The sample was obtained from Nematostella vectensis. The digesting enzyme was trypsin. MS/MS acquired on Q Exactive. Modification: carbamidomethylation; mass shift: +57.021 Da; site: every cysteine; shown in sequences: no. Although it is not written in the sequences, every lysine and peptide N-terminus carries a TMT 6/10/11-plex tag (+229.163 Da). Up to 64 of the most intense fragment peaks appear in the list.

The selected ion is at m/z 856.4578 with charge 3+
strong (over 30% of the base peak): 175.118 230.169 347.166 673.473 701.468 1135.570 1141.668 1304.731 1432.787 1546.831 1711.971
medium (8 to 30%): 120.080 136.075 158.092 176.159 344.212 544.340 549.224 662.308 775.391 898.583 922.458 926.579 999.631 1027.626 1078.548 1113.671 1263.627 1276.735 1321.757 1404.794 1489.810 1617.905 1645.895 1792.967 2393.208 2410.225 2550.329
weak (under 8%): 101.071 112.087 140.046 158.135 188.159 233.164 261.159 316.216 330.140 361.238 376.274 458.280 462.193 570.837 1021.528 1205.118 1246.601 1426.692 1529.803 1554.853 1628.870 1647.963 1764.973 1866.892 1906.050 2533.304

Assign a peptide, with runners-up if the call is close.
NKPQTNYQGGVFLLSDGDR
Estimated probability: 0.99

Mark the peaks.
101.07 Q immonium, 112.09 R-NH3 immonium, 120.08 F immonium, 136.08 Y immonium, 158.09 y1-NH3, 175.12 y1, 230.17 intact tag, 233.16 internal-FL-CO, 261.16 internal-FL, 316.22 a1, 330.14 y3-NH3, 344.21 b1, 347.17 y3, 462.19 y4, 549.22 y5, 662.31 y6, 673.47 a2, 701.47 b2, 775.39 y7, 898.58 a4, 922.46 y8, 926.58 b4, 999.63 a5, 1021.53 y9, 1027.63 b5, 1078.55 y10, 1113.67 a6, 1135.57 y11, 1141.67 b6, 1246.60 y12-NH3, 1263.63 y12, 1276.74 a7, 1304.73 b7, 1404.79 a8, 1426.69 y13, 1432.79 b8, 1489.81 b9, 1529.80 b10-NH3, 1546.83 b10, 1617.91 a11, 1628.87 b11-NH3, 1645.90 b11, 1764.97 a12, 1792.97 b12, 1866.89 y17, 1906.05 b13

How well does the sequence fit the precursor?
m/z calculated: 856.4588. Resulting error: -1.2 ppm.